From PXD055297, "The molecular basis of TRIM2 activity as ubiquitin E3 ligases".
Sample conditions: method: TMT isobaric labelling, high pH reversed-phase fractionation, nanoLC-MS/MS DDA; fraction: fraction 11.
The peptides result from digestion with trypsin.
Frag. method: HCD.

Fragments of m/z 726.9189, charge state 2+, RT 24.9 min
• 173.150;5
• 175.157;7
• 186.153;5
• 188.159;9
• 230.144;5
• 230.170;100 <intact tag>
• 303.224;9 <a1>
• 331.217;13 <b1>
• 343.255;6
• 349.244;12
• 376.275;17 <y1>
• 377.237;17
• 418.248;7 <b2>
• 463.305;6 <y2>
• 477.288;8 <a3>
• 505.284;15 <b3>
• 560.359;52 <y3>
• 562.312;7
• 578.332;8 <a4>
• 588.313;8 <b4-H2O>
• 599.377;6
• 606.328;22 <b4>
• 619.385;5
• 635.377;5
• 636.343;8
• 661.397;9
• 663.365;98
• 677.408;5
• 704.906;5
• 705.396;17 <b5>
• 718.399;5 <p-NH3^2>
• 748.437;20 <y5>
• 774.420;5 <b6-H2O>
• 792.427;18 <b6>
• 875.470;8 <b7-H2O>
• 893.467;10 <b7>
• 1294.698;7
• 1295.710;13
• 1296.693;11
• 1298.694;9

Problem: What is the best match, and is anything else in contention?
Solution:
1. (tmt)-TSSTVSTPSK(tmt) (confidence 99%)

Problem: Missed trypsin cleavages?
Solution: It has none.

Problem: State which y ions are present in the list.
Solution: y1, y2, y3 and y5.

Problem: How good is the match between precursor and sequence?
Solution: The theoretical value, m/z 726.9191, yields a relative error of -0.3 ppm.

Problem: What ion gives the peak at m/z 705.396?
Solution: For m/z 705.396, the assignment is b5: the first 5 residues (TSSTV), charge 1+.